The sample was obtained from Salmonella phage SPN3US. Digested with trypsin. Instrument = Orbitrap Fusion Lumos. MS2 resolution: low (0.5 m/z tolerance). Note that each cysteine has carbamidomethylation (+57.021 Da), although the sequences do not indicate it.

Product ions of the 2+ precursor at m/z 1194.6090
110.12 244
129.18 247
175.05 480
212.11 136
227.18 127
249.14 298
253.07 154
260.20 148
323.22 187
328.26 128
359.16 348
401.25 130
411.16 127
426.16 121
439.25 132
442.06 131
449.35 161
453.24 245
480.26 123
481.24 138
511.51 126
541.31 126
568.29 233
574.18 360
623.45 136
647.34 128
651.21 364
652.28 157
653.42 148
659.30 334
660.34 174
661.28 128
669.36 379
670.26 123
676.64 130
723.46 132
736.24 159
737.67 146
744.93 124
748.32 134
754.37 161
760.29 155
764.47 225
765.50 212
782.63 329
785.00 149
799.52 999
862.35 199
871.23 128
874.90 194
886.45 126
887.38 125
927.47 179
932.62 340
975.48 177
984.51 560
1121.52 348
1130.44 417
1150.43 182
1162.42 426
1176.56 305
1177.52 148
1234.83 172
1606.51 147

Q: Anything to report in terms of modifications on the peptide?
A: Yes, as follows: oxidation on M1.

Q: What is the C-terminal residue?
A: That is lysine (K).

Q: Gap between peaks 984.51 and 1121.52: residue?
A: The gap equals 137.01 and corresponds to histidine (H), which has a residue mass of 137.06.

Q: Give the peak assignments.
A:
ion	m/z
y_2	260.20
y_6	574.18
y_8	799.52
y_9	927.47
y_10	984.51
y_11	1121.52
y_12	1234.83
y_16++	874.90
y_17++	932.62
b_2	249.14
b_6	754.37
y_1-H2O	129.18
b_6-H2O	736.24
H immonium	110.12

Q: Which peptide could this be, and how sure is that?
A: M(ox)TEFDNLTWLHGKPQGSGLLK
Confidence in the match: 99%
Other contenders: none found

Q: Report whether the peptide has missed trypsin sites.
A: Missed cleavages: none.

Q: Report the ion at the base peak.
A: Peak at m/z 799.52, assigned y_8: the last 8 residues (PQGSGLLK), charge 1+.